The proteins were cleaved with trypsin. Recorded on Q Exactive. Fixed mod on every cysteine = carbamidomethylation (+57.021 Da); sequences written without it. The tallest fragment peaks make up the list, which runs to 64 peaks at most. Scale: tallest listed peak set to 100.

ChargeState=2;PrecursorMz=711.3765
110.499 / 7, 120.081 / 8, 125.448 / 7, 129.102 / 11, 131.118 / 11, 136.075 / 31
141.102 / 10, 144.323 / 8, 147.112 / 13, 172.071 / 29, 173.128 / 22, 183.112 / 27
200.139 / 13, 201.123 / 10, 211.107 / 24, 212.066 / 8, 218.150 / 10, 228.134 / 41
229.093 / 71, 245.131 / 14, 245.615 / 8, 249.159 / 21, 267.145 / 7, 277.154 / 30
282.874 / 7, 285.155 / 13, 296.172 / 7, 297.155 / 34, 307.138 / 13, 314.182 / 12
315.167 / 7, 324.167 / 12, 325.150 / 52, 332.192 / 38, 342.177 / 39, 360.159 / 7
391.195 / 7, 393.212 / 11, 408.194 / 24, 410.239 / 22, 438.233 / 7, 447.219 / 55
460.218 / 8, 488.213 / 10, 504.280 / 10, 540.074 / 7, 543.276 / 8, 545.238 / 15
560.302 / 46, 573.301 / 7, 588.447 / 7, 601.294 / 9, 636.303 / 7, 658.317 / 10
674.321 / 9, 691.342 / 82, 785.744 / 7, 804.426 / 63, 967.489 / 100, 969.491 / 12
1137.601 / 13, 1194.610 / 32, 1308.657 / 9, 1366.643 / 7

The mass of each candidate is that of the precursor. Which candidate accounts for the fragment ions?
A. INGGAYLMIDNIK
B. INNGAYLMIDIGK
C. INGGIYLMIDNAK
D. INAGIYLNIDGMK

Answer: C
Number of matched b and y ions: 7 for A, 5 for B, 14 for C and 4 for D.

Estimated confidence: 99%
Assigned peaks: {"967.489": "y8+", "691.342": "y6+", "229.093": "int(NGG)", "804.426": "y7+", "447.219": "y4+", "325.150": "b4-NH3+", "560.302": "y5+", "228.134": "b2+", "342.177": "b4+", "332.192": "y3+", "1194.610": "y11+", "136.075": "immonium Y", "277.154": "int(IY)", "172.071": "int(NG)", "211.107": "b2-NH3+", "408.194": "int(YLM)", "249.159": "int(IY-CO)", "245.131": "int(LM)", "147.112": "y1+", "285.155": "b3+", "200.139": "a2+", "1137.601": "y10+", "324.167": "b4-H2O+", "314.182": "y3-H2O+", "129.102": "y1-H2O+", "218.150": "y2+", "201.123": "y2-NH3+", "601.294": "b6-NH3+", "674.321": "y6-NH3+", "1308.657": "y12+", "543.276": "y5-NH3+", "391.195": "int(GGIY)", "438.233": "b5-NH3+", "360.159": "int(MID)", "267.145": "b3-H2O+", "315.167": "y3-NH3+"}